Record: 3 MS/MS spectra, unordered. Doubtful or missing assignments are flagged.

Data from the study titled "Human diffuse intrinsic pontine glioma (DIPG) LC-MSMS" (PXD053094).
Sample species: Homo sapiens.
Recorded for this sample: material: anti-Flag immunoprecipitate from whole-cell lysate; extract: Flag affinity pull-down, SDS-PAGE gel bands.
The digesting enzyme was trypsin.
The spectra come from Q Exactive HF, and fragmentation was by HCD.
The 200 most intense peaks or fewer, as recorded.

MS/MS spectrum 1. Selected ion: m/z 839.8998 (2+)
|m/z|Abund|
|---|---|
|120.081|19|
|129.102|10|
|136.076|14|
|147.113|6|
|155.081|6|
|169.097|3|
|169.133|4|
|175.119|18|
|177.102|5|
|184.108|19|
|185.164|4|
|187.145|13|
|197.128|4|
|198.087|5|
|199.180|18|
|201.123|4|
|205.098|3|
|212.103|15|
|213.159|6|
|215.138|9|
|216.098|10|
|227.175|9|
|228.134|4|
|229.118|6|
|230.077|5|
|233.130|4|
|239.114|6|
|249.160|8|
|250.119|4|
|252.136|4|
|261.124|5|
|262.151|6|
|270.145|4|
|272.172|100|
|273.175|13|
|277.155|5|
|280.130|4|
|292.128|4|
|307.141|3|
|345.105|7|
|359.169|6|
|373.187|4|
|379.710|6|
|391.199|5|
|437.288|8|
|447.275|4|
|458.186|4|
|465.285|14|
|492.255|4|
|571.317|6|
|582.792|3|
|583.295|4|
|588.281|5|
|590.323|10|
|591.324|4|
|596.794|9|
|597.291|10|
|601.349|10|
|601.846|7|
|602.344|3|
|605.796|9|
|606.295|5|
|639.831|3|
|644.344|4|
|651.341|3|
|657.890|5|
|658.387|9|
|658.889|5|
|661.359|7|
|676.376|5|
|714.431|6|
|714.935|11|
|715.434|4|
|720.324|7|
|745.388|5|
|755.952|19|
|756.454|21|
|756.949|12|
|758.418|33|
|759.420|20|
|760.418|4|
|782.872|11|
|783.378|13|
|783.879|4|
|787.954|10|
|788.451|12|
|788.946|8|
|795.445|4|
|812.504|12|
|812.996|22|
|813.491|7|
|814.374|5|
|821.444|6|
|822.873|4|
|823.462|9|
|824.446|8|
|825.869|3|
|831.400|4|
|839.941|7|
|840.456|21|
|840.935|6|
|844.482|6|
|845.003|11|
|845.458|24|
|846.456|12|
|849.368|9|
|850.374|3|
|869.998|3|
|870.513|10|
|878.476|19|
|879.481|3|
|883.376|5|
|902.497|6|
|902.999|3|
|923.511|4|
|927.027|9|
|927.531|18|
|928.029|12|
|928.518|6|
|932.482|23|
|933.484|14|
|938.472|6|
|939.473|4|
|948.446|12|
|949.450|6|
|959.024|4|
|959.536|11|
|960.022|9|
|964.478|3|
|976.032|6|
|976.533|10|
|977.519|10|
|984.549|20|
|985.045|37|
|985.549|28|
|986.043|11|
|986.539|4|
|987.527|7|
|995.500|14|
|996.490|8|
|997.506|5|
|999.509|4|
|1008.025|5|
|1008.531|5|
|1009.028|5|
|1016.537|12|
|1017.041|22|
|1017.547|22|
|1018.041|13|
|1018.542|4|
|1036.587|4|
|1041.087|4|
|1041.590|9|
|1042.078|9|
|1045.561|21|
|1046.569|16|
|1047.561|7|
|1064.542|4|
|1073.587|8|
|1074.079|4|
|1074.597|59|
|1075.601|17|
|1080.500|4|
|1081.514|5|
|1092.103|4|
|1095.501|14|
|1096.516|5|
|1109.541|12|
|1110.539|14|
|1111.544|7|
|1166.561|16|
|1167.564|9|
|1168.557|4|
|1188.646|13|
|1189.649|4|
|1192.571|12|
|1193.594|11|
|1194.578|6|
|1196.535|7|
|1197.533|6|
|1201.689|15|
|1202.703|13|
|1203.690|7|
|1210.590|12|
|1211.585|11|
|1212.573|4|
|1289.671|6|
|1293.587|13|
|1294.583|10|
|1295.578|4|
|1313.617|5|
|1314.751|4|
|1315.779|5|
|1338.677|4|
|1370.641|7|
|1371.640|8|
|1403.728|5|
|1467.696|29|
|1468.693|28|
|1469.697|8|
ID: NPPGFAFVEFE(cam)DPR
How sure: 0.45
Competing matches: NPPGFAFVEFED(cam)PR 0.25; other 0.30
Localization is not certain.
Assignments (first sequence):
Imm-F: 120.081
y1+: 175.119
a2+: 184.108
b2+: 212.103
internal-PPG: 252.136
y2+: 272.172
y2+ iso1: 273.175
b3-NH3+: 292.128
internal-PGFA: 373.187
y5+: 720.324
y13++: 782.872
y13++ iso1: 783.378
y13++ iso2: 783.879
y6+: 849.368
y6+ iso1: 850.374
y7+: 948.446
y7+ iso1: 949.450
y8+: 1095.501
y9+: 1166.561
y9+ iso1: 1167.564
y10+: 1313.617
y11+: 1370.641
y11+ iso1: 1371.640
y12+: 1467.696
y12+ iso1: 1468.693
y12+ iso2: 1469.697

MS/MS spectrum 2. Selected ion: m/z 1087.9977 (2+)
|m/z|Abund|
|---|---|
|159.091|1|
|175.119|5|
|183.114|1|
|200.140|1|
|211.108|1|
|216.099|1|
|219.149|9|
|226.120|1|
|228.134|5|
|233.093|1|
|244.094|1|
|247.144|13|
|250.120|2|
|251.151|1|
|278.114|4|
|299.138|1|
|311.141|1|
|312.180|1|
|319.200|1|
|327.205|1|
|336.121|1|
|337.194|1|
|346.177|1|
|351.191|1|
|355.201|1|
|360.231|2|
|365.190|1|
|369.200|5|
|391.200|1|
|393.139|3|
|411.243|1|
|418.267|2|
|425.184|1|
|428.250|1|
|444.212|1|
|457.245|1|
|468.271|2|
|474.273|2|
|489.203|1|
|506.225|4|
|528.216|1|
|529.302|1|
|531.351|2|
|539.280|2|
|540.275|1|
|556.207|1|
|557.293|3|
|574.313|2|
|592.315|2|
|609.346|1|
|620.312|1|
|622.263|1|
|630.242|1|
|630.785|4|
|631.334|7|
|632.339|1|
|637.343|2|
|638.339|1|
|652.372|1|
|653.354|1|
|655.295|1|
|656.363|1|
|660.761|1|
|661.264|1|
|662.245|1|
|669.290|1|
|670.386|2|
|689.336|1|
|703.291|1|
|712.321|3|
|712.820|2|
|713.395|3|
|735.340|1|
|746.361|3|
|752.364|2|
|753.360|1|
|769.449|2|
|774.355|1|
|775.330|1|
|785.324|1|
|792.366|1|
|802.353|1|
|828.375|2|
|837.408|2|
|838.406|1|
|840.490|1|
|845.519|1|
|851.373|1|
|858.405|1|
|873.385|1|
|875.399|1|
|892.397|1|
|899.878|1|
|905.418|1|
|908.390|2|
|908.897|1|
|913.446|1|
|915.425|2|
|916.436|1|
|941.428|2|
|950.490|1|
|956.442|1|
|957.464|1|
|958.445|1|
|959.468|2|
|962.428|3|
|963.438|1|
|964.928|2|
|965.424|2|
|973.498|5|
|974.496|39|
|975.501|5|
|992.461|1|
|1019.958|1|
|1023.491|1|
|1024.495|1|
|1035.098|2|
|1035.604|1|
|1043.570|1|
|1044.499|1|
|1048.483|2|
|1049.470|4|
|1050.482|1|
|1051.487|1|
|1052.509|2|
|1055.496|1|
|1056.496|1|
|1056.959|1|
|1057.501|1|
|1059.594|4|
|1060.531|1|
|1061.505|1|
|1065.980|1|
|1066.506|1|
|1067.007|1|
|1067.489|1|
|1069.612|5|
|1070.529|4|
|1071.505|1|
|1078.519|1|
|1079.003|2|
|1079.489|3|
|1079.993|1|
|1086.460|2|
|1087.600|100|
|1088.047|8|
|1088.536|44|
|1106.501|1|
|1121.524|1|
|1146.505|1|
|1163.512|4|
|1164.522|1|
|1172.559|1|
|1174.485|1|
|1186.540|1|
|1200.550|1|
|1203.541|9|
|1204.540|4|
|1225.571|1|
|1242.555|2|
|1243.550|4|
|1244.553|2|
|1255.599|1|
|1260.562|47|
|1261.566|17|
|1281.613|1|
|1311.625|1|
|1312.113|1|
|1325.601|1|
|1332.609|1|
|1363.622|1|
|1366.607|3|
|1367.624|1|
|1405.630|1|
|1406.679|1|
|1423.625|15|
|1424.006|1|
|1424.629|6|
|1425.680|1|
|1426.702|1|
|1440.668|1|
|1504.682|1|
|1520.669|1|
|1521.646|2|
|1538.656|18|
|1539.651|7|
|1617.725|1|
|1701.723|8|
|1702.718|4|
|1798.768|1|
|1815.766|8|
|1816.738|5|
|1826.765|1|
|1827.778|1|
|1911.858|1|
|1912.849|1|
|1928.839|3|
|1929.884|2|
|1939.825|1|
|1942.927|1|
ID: FVINYDYPNSSEDYVH(cam)R
How sure: 0.90
Modifications: carbamidomethylation on H16
Monoisotopic mass: 2173.9705 Da
Organism: Homo sapiens
Assignments:
y1+: 175.119
internal-IN-CO: 200.140
a2+: 219.149
internal-IN: 228.134
b2+: 247.144
internal-NY-CO: 250.120
internal-NY: 278.114
internal-PNS: 299.138
internal-VIN: 327.205
y2-H2O+: 351.191
b3+: 360.231
y2+: 369.200
internal-INY: 391.200
internal-NYD: 393.139
b4-NH3+: 457.245
y3+: 468.271
b4+: 474.273
internal-INYD: 506.225
internal-NYDY: 556.207
a5+: 609.346
b5-NH3+: 620.312
y10-NH3++: 622.263
internal-PNSSED: 630.242
y10++: 630.785
y4+: 631.334
y4+ iso1: 632.339
b5+: 637.343
y11++: 712.321
y11++ iso1: 712.820
b6-NH3+: 735.340
y5+: 746.361
b6+: 752.364
b6+ iso1: 753.360
y13++: 851.373
y6+: 875.399
y14-NH3++: 899.878
y14++: 908.390
y14++ iso1: 908.897
b7+: 915.425
b7+ iso1: 916.436
y7+: 962.428
y7+ iso1: 963.438
y15++: 964.928
y15++ iso1: 965.424
y8+: 1049.470
y8+ iso1: 1050.482
y8+ iso2: 1051.487
prec-H2O++: 1079.003
prec-NH3++: 1079.489
prec-NH3++ iso1: 1079.993
y9-NH3+: 1146.505
y9+: 1163.512
y9+ iso1: 1164.522
y10-H2O+: 1242.555
y10-NH3+: 1243.550
y10-NH3+ iso1: 1244.553
y10+: 1260.562
y10+ iso1: 1261.566
y11-H2O+: 1405.630
y11+: 1423.625
y11+ iso1: 1424.629
y12-H2O+: 1520.669
y12-NH3+: 1521.646
y12+: 1538.656
y12+ iso1: 1539.651
y13+: 1701.723
y13+ iso1: 1702.718
y14+: 1815.766
y15+: 1928.839

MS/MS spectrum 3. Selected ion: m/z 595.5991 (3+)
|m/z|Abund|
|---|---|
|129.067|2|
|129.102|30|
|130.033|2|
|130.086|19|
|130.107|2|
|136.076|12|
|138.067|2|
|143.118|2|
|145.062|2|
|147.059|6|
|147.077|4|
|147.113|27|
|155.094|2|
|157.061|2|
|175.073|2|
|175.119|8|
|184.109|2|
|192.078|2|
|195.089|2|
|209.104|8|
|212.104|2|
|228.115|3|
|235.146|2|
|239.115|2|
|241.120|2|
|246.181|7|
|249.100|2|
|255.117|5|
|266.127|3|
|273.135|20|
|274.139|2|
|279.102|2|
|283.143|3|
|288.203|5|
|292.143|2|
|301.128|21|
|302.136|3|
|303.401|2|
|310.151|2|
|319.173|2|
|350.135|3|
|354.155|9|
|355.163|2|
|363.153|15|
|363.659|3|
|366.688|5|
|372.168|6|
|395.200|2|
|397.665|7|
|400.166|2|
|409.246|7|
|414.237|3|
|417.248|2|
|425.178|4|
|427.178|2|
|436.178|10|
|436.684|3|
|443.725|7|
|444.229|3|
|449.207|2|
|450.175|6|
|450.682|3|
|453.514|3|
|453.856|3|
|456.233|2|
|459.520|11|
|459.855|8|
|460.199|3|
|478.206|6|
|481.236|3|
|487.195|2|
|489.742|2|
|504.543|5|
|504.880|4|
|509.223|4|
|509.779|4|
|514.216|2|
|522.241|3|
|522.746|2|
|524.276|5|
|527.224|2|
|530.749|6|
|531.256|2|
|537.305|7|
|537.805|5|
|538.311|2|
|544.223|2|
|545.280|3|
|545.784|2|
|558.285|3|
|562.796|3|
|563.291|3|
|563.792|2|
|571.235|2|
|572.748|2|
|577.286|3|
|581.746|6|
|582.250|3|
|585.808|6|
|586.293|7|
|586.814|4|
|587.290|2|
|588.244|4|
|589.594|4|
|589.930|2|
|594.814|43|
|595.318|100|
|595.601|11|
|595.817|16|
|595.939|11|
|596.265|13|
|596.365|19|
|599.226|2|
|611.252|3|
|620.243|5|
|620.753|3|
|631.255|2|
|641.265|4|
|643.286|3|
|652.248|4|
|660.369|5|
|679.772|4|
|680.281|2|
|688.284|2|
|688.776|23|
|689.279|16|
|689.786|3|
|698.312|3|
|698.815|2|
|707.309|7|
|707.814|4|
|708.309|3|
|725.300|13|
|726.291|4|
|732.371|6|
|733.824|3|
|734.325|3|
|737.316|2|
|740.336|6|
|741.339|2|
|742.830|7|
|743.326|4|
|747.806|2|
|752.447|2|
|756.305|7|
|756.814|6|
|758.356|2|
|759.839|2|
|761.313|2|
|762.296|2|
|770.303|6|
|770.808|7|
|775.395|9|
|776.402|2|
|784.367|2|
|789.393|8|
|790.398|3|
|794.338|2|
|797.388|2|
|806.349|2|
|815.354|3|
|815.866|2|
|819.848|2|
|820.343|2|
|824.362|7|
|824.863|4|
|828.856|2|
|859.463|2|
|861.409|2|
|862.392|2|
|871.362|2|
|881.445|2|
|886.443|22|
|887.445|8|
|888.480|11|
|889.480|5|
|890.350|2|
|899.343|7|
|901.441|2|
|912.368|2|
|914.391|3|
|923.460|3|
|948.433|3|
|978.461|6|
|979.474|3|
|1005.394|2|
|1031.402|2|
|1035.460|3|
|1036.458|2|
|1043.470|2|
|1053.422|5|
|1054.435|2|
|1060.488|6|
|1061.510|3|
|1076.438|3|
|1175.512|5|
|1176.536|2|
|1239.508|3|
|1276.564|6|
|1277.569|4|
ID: HYAHTDC(pam)PGHADYVK
How sure: 0.90
Modifications: propionamide on C7
Monoisotopic mass: 1783.7737 Da
Organism: Homo sapiens
Assignments:
y1-H2O+: 129.102
y1-NH3+: 130.086
y1-H2O+ iso1: 130.107
Imm-Y: 136.076
y1+: 147.113
internal-GH: 195.089
internal-AH: 209.104
internal-HT: 239.115
y2+: 246.181
b4++: 255.117
internal-GHA: 266.127
a2+: 273.135
a2+ iso1: 274.139
internal-PGH: 292.143
b2+: 301.128
internal-AHT: 310.151
internal-ADY: 350.135
b3-H2O+: 354.155
b6++: 363.153
y6++: 366.688
b3+: 372.168
y7++: 395.200
y3+: 409.246
internal-AHTD: 425.178
y8++: 443.725
y8++ iso1: 444.229
internal-ADYV: 449.207
b7++: 450.175
b7++ iso1: 450.682
internal-PGHAD: 478.206
internal-HADY: 487.195
b4+: 509.223
y9-NH3++: 522.241
y9-NH3++ iso1: 522.746
y4+: 524.276
b9++: 527.224
y9++: 530.749
prec-H2O+++: 589.594
prec-H2O+++ iso1: 589.930
prec+++: 595.601
prec+++ iso1: 595.939
b11++: 631.255
internal-PGHADY: 641.265
b12-H2O++: 679.772
b12++: 688.776
b12++ iso1: 689.279
b12++ iso2: 689.786
y12-H2O++: 698.312
y12-H2O++ iso1: 698.815
y12++: 707.309
y12++ iso1: 707.814
y12++ iso2: 708.309
b6+: 725.300
y6+: 732.371
y13-H2O++: 733.824
y13-H2O++ iso1: 734.325
y13++: 742.830
y13++ iso1: 743.326
b13-H2O++: 761.313
b13++: 770.303
b13++ iso1: 770.808
y7+: 789.393
y7+ iso1: 790.398
y14-H2O++: 815.354
b14++: 819.848
b14++ iso1: 820.343
y14++: 824.362
y14++ iso1: 824.863
y8+: 886.443
y8+ iso1: 887.445
b7+: 899.343
y9-NH3+: 1043.470
b9+: 1053.422
y9+: 1060.488
y10+: 1175.512
y11+: 1276.564
y11+ iso1: 1277.569